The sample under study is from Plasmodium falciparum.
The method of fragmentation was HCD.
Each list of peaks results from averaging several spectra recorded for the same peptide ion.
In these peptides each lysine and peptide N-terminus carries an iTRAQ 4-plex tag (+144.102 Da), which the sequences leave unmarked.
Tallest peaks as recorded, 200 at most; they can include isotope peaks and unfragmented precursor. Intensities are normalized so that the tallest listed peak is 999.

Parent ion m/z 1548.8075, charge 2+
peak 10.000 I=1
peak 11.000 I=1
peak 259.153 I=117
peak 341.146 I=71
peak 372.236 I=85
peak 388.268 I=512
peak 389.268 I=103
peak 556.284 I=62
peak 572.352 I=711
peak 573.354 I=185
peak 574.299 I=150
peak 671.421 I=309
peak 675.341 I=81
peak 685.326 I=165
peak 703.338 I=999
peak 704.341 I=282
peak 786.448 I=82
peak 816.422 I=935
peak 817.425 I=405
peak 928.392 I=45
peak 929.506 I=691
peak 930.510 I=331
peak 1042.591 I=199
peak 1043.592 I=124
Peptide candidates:
#1 NIDSEIILPENVETEEIIDDVPSPK (confidence 0.90)
Mods: only the fixed ones; Calculated mass: 3095.6005 Da; Bonds covered: 11 of 24
Peak identities:
ion	m/z
y2	388.268
y4	572.352
y5	671.421
y6	786.448
b1	259.153
b2	372.236
b4	574.299
b5	703.338
b6	816.422
b7	929.506
b8	1042.591
b4-H2O	556.284
b5-H2O	685.326
a5	675.341
int PEN	341.146
y2 isotope	389.268
y4 isotope	573.354
b5 isotope	704.341
b6 isotope	817.425
b7 isotope	930.510
b8 isotope	1043.592